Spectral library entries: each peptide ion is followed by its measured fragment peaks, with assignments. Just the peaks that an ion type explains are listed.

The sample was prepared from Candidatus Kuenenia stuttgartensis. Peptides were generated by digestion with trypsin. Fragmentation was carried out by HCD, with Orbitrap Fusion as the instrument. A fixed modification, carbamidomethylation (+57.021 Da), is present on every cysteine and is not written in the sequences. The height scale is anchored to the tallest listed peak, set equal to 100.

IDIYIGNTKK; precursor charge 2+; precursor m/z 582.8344
129.103	27	y1-H2O
130.087	5	y1-NH3
136.077	15	imm Y
147.114	11	y1
201.125	27	a2
229.120	48	b2
230.151	9	TK internal
249.161	18	IY-CO internal
275.209	6	y2
277.156	14	IY internal
314.209	4	a3
342.204	27	b3
376.258	6	y3
392.184	11	DIY internal
412.240	6	y7(2+)
468.782	16	y8(2+)
477.273	7	a4
490.302	6	y4
501.270	7	b9-NH3(2+)
505.269	10	b4
526.296	9	y9(2+)
547.323	59	y5
660.408	70	y6
823.472	100	y7
936.557	40	y8
1051.584	43	y9
Confidence: 99%

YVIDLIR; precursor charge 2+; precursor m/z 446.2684
136.077	78	imm Y
158.093	2	y1-NH3
175.120	14	y1
199.182	2	LI-CO internal
201.125	2	ID-CO internal
227.177	1	LI internal
229.120	4	ID internal
235.146	72	a2
263.141	12	b2
271.178	6	y2-NH3
288.205	3	y2
328.189	1	VID internal
342.204	7	IDL internal
384.263	3	y3-NH3
401.289	36	y3
499.290	3	y4-NH3
516.317	29	y4
612.375	2	y5-NH3
629.402	100	y5
728.471	19	y6
Confidence: 99%

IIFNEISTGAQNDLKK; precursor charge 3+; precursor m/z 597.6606
120.082	33	imm F
129.103	14	y1-H2O
147.114	8	y1
199.182	100	a2
216.099	5	NE-CO internal
227.177	31	b2
244.094	20	NE internal
262.120	34	FN internal
275.209	7	y2
357.179	13	NEI internal
388.294	8	y3
391.164	55	FNE internal
487.770	5	y9(2+)
503.322	5	y4
504.249	14	IFNE internal
531.286	10	y10(2+)
587.829	8	y11(2+)
617.333	6	b5
617.366	9	y5
643.345	5	y12-H2O(2+)
652.350	6	y12(2+)
709.372	14	y13(2+)
745.425	10	y6
774.396	6	y14-NH3(2+)
782.907	36	y14(2+)
816.463	10	y7
839.449	6	y15(2+)
873.484	37	y8
974.533	29	y9
1043.555	5	y10-H2O
1044.541	5	y10-NH3
1061.565	93	y10
1174.650	25	y11
1303.692	9	y12
Confidence: 99%

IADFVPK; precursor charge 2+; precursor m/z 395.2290
120.082	26	imm F
129.103	11	y1-H2O
130.087	3	y1-NH3
147.114	11	y1
157.134	19	a2
185.130	7	b2
187.072	2	AD internal
226.156	16	y2-H2O
227.141	1	y2-NH3
235.109	8	DF-CO internal
244.167	100	y2
263.104	10	DF internal
300.157	3	b3
334.142	25	ADF internal
343.236	5	y3
362.173	1	DFV internal
433.210	2	ADFV internal
490.305	4	y4
605.333	6	y5
676.370	13	y6
Confidence: 99%

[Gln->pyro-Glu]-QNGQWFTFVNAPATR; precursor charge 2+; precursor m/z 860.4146
120.082	9	imm F
175.120	8	y1
226.084	18	b2
283.105	26	b3
300.132	19	NGQ internal
393.154	10	b4-H2O
394.138	25	b4-NH3
411.164	68	b4
427.233	11	y4-NH3
444.259	56	y4
515.297	23	y5
569.249	11	a5
580.218	13	b5-NH3
597.245	79	b5
611.334	11	y6-H2O
629.340	53	y6
728.409	45	y7
744.315	10	b6
827.346	10	b7-H2O
875.478	62	y8
976.526	100	y9
1123.595	93	y10
1309.675	36	y11
Confidence: 99%